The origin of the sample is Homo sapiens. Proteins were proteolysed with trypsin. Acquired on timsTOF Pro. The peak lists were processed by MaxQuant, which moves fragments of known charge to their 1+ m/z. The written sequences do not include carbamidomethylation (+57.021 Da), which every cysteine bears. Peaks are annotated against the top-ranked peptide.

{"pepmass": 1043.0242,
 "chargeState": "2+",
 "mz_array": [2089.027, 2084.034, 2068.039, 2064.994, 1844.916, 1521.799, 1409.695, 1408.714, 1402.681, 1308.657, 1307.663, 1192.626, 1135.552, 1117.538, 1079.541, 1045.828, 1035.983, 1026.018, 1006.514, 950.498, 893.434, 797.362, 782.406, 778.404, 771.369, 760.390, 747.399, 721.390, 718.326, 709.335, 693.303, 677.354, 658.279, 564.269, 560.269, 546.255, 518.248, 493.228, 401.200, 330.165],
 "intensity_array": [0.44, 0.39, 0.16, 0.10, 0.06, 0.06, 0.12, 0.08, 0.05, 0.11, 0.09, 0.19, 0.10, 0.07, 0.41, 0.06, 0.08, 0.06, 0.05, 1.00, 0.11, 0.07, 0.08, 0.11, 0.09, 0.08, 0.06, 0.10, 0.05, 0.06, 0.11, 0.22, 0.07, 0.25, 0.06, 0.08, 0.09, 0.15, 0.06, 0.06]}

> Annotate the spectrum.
{"y(6)": 782.406, "y(8)": 950.498, "y(9)": 1079.541, "y(10)": 1192.626, "y(11)": 1307.663, "y(12)": 1408.714, "y(13)": 1521.799, "b(3)": 330.165, "b(4)": 493.228, "b(5)": 564.269, "b(6)": 677.354, "b(7)": 778.404, "b(8)": 893.434, "b(9)": 1006.514, "b(10)": 1135.552, "b(5)-H2O": 546.255, "b(7)-H2O": 760.390, "b(10)-H2O": 1117.538, "y(11) isotope": 1308.657}

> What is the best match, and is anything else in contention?
- TVEYALTDLEPATEYTLR (0.99)